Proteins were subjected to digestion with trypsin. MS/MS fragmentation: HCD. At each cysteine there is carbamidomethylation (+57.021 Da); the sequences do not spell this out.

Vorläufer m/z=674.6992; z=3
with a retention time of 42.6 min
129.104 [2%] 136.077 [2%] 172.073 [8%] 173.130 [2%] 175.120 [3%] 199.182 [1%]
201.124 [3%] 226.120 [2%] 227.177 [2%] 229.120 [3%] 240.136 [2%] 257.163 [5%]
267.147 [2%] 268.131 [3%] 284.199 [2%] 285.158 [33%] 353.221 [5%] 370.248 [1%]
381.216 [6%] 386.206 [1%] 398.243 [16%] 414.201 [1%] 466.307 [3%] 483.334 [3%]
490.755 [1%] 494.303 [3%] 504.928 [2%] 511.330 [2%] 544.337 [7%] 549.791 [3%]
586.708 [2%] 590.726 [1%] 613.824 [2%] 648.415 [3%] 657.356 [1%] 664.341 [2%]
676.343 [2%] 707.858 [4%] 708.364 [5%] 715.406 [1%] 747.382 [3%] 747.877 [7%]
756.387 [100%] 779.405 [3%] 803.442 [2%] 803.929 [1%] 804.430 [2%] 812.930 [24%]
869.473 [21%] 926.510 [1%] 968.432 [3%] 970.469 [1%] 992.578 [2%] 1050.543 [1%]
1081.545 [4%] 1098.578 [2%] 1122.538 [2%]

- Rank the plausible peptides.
  * NGLLLPSTGAPGEVGDNRVR (99%)

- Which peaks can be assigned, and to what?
  172.073: b2
175.120: y1
199.182: LL-28 internal
201.124: EV-28 internal
226.120: GAP internal
227.177: LL internal
229.120: EV internal
257.163: a3
267.147: b3-18
268.131: b3-17
284.199: GLL internal
285.158: b3
370.248: a4
381.216: b4-17
398.243: b4
414.201: PSTGA internal
483.334: a5
494.303: b5-17
511.330: b5
544.337: y4
549.791: y10^2
613.824: y12^2
664.341: y13^2
707.858: y14^2
708.364: y14^2 13C
747.382: y15-18^2
747.877: y15-17^2
756.387: y15^2
803.929: y16-18^2
804.430: y16-18^2 13C
812.930: y16^2
869.473: y17^2
1081.545: y10-17
1098.578: y10

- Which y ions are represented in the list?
  y1, y4, y10, y12, y13, y14, y15, y16 and y17.

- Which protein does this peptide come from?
  Fibroleukin (FGL2, Q14314), residues 112 to 131.